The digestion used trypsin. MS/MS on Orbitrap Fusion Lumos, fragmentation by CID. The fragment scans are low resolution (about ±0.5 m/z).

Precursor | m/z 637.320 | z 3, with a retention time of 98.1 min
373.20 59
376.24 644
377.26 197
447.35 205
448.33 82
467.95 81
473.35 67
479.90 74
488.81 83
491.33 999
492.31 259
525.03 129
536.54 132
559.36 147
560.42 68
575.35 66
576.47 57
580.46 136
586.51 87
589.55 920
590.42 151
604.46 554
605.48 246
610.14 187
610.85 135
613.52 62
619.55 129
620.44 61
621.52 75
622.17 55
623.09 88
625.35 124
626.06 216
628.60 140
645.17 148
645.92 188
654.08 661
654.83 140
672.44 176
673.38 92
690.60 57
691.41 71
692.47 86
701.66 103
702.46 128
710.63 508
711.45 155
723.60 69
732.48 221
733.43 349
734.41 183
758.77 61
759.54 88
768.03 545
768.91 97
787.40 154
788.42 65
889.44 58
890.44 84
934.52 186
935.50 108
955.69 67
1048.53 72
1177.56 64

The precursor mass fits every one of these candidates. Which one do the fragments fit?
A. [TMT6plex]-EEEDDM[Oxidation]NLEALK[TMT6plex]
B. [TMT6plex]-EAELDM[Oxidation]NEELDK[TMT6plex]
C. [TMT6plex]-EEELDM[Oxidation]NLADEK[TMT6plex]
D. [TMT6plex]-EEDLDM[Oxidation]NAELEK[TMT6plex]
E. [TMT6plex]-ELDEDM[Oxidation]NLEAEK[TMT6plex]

B
b and y ions with a match: 5 for A, 12 for B, 5 for C, 3 for D and 2 for E.

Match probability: 0.99
Marked peaks:
376.24,y1
491.33,y2
604.46,y3
733.43,y4
488.81,y6(2+)
559.36,b3
672.44,b4
787.40,b5
934.52,b6
467.95,b6(2+)
1048.53,b7
525.03,b7(2+)
1177.56,b8
589.55,b8(2+)
654.08,b9(2+)
710.63,b10(2+)
768.03,b11(2+)
473.35,y2-18
479.90,y6-18(2+)
610.85,y8-18(2+)
580.46,b8-18(2+)
377.26,y1 iso1
492.31,y2 iso1
560.42,b3 iso1
605.48,y3 iso1
673.38,b4 iso1
734.41,y4 iso1
788.42,b5 iso1
935.50,b6 iso1